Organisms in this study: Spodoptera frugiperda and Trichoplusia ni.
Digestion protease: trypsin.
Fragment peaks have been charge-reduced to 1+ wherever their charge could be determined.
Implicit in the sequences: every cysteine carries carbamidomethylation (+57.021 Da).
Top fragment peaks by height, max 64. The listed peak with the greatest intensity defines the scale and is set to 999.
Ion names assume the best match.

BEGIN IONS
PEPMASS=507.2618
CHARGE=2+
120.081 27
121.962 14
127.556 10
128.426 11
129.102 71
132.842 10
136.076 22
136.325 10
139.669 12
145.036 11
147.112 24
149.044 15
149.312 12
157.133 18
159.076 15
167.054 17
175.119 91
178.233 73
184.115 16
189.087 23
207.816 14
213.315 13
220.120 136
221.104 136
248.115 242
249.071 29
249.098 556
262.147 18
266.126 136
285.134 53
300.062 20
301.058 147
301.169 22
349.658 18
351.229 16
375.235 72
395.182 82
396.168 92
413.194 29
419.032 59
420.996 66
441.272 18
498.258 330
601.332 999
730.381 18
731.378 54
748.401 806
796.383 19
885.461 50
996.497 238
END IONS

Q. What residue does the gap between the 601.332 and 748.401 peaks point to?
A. Gap: 147.069 | Match: phenylalanine (F) | Residue mass: 147.068

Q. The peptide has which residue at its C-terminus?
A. R = arginine.

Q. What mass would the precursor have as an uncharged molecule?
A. 1012.509 Da, calculated as (m/z − 1.00728) × 2.

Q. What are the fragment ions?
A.
m/z 175.119: y_1
m/z 375.235: y_3
m/z 601.332: y_5
m/z 301.169: y_5++
m/z 748.401: y_6
m/z 885.461: y_7
m/z 266.126: b_2
m/z 413.194: b_3
m/z 730.381: y_6-H2O
m/z 731.378: y_6-NH3
m/z 248.115: b_2-H2O
m/z 249.098: b_2-NH3
m/z 395.182: b_3-H2O
m/z 396.168: b_3-NH3
m/z 498.258: p-H2O++
m/z 285.134: int. HF
m/z 120.081: immonium F

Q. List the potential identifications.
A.
#1 QHFPELSR (near certain, 99%)

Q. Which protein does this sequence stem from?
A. Talin-1 isoform X1 (LOC113499982, A0A7E5W6Y1, Trichoplusia ni), residues 2866 to 2873.

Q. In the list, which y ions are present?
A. y1, y3, y5, y6 and y7.

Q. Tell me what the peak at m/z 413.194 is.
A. Peak at m/z 413.194, assigned b_3: the first 3 residues (QHF), charge 1+.